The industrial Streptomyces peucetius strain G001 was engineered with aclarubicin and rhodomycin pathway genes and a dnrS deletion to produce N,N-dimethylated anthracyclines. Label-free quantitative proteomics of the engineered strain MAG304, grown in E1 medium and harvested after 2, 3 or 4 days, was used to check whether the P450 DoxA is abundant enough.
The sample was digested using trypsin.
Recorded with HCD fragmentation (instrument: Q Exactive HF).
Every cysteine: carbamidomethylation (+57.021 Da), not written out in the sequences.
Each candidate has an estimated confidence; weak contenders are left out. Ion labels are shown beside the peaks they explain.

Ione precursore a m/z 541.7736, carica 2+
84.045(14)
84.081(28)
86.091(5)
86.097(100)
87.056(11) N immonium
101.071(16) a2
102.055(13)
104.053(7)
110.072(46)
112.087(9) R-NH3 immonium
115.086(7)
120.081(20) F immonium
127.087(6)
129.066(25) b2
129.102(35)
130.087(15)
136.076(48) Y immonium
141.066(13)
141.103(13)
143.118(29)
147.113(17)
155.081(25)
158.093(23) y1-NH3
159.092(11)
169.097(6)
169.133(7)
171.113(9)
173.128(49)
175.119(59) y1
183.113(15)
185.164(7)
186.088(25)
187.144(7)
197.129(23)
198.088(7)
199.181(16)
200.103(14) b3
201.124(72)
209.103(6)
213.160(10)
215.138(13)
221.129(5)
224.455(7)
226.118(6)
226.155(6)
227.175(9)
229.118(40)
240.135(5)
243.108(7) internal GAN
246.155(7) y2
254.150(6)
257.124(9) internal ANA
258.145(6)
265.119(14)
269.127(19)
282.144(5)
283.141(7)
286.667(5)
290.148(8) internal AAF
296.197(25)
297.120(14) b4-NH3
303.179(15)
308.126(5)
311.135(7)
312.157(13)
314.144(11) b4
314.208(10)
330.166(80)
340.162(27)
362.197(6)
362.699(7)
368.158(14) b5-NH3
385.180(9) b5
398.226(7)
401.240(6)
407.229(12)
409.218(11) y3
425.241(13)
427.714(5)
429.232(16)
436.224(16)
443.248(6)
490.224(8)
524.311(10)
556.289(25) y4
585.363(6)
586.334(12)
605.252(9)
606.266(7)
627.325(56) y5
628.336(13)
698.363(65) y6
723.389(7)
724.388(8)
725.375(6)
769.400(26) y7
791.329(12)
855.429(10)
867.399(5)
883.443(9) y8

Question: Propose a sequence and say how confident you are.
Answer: {"AGANAAAFYAR": 0.99}

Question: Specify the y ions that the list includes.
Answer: y1, y2, y3, y4, y5, y6, y7 and y8.